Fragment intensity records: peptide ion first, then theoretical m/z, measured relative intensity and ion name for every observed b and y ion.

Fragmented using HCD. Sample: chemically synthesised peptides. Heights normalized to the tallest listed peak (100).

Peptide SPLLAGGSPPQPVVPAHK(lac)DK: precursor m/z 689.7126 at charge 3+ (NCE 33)
147.113 3 = y1
185.092 13 = b2
262.140 2 = y2
298.176 31 = b3
300.161 1 = y4++
384.206 10 = y6++
411.260 15 = b4
433.740 4 = y7++
462.256 10 = y3
482.297 11 = b5
531.801 6 = y9++
539.319 2 = b6
596.340 6 = b7
599.315 14 = y4
644.356 2 = y11++
670.352 5 = y5
683.372 34 = b8
692.883 49 = y12++
736.399 1 = y13++
764.910 1 = y14++
767.405 100 = y6
780.425 5 = b9
793.420 3 = y15++
828.939 2 = y16++
866.473 22 = y7
877.478 1 = b10
885.481 1 = y17++
965.541 6 = y8
1005.536 13 = b11
1062.594 75 = y9
1190.653 2 = y10
1201.658 1 = b13
1287.706 11 = y11
1384.758 3 = y12

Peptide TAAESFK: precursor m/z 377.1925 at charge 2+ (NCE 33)
147.113 100 = y1
294.181 93 = y2
381.213 98 = y3
510.256 58 = y4

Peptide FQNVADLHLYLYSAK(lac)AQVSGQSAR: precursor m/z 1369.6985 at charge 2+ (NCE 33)
175.119 20 = y1
276.134 64 = b2
390.177 48 = b3
461.247 34 = y4
518.268 18 = y5
605.300 42 = y6
704.369 19 = y7
832.427 20 = y8
903.464 39 = y9
925.453 54 = b8
976.005 18 = y17++
1038.537 44 = b9
1103.580 23 = y10
1174.617 34 = y11
1201.600 36 = b10
1261.650 63 = y12
1314.684 15 = b11
1424.713 100 = y13
1537.797 63 = y14
1700.860 90 = y15
1813.944 48 = y16
1951.003 27 = y17

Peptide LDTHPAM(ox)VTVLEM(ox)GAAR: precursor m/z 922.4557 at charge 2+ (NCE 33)
175.119 23 = y1
229.118 9 = b2
246.156 4 = y2
317.193 5 = y3
330.166 4 = b3
374.215 10 = y4
467.225 100 = b4
521.250 12 = y5
564.278 8 = b5
635.315 11 = b6
650.293 8 = y6
689.347 20 = y13++
757.876 13 = y14++
763.377 19 = y7
782.350 8 = b7
808.400 15 = y15++
862.445 14 = y8
963.493 32 = y9
1062.561 23 = y10
1194.619 4 = b11
1209.597 7 = y11
1280.634 11 = y12
1377.687 82 = y13

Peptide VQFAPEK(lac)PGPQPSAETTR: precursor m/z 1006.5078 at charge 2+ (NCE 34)
175.119 6 = y1
228.134 43 = b2
375.203 22 = b3
377.214 4 = y3
446.240 4 = b4
570.786 7 = y11++
670.844 6 = y12++
761.379 18 = y7
783.892 3 = y14++
872.451 2 = b7
986.490 7 = y9
1043.512 7 = y10
1140.564 100 = y11
1340.680 8 = y12
1469.723 2 = y13
1566.776 37 = y14
1637.813 4 = y15
1784.881 2 = y16

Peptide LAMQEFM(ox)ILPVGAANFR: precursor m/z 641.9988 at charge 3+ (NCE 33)
175.119 4 = y1
185.128 6 = b2
316.169 1 = b3
322.187 1 = y2
416.227 9 = y8++
436.230 1 = y3
444.228 1 = b4
507.267 3 = y4
529.311 1 = y10++
573.270 4 = b5
578.305 3 = y5
635.326 30 = y6
720.339 8 = b6
734.394 12 = y7
831.447 100 = y8
867.374 18 = b7
944.531 3 = y9
980.458 8 = b8
1057.615 2 = y10

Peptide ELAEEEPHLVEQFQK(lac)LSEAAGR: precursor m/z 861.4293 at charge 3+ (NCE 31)
175.119 20 = y1
232.140 10 = y2
243.134 34 = b2
303.178 12 = y3
314.171 4 = b3
374.215 25 = y4
443.214 9 = b4
452.248 9 = y8++
503.257 27 = y5
516.278 7 = y9++
524.751 2 = b9++
589.812 2 = y10++
590.289 100 = y6
638.806 5 = b11++
701.299 1 = b6
703.373 88 = y7
776.370 7 = b13++
824.439 1 = y14++
840.399 2 = b14++
903.489 56 = y8
935.411 3 = b8
940.457 2 = b15++
941.495 30 = y16++
996.999 2 = b16++
1006.016 7 = y17++
1031.548 29 = y9
1048.495 5 = b9
1070.537 8 = y18++
1147.563 12 = b10
1170.577 34 = y20++
1178.616 7 = y10
1204.584 2 = b21++
1276.606 2 = b11
1435.718 8 = y12
1534.786 11 = y13
1551.733 4 = b13
1679.791 4 = b14
1881.982 1 = y16

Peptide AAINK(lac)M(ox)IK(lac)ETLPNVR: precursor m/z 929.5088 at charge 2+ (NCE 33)
143.081 5 = b2
175.119 33 = y1
256.166 10 = b3
274.187 4 = y2
370.208 7 = b4
388.230 3 = y3
485.283 100 = y4
570.325 29 = b5
571.332 5 = y9++
598.367 16 = y5
699.415 26 = y6
717.360 18 = b6
828.457 39 = y7
830.444 8 = b7
1028.573 45 = y8
1030.560 17 = b8
1141.658 27 = y9
1159.603 5 = b9
1288.693 8 = y10

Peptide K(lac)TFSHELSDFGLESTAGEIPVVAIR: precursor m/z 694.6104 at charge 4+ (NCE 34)
175.119 22 = y1
327.719 17 = y6++
458.309 7 = y4
557.377 5 = y5
654.430 100 = y6
661.307 22 = b11++
767.514 10 = y7
915.457 8 = b7
953.578 24 = y9
1024.615 6 = y10
1117.516 15 = b9
1321.606 23 = b11

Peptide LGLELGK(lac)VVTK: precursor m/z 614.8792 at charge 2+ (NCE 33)
147.113 11 = y1
171.113 32 = b2
248.160 22 = y2
284.197 24 = b3
347.229 23 = y3
352.221 1 = y6++
408.763 3 = y7++
413.239 22 = b4
446.297 19 = y4
526.324 3 = b5
558.337 1 = y10++
583.345 1 = b6
646.413 12 = y5
703.435 100 = y6
783.461 2 = b7
816.519 86 = y7
882.529 1 = b8
945.562 57 = y8
1058.646 10 = y9
1115.667 38 = y10

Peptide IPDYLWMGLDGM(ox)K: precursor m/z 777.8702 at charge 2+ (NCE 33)
147.113 31 = y1
211.144 19 = b2
294.148 6 = y2
326.171 29 = b3
351.170 26 = y3
466.197 15 = y4
489.234 71 = b4
602.318 8 = b5
636.302 45 = y6
721.328 29 = y12++
767.343 64 = y7
953.422 100 = y8
1066.506 31 = y9
1229.569 15 = y10
1344.596 19 = y11
1441.649 20 = y12

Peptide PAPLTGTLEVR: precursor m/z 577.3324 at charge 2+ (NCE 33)
169.097 26 = b2
175.119 12 = y1
266.150 4 = b3
274.187 14 = y2
379.234 2 = b4
403.230 3 = y3
480.282 2 = b5
493.287 33 = y9++
516.314 5 = y4
528.806 3 = y10++
617.362 6 = y5
674.383 30 = y6
775.431 100 = y7
888.515 32 = y8
985.568 63 = y9
1056.605 16 = y10

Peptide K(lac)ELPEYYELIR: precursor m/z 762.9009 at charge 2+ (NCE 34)
175.119 9 = y1
288.203 2 = y2
330.166 39 = b2
401.287 4 = y3
443.250 22 = b3
530.330 2 = y4
541.779 9 = y8++
598.322 1 = y9++
693.393 6 = y5
856.456 15 = y6
985.499 8 = y7
1082.552 100 = y8
1195.636 27 = y9
1324.678 7 = y10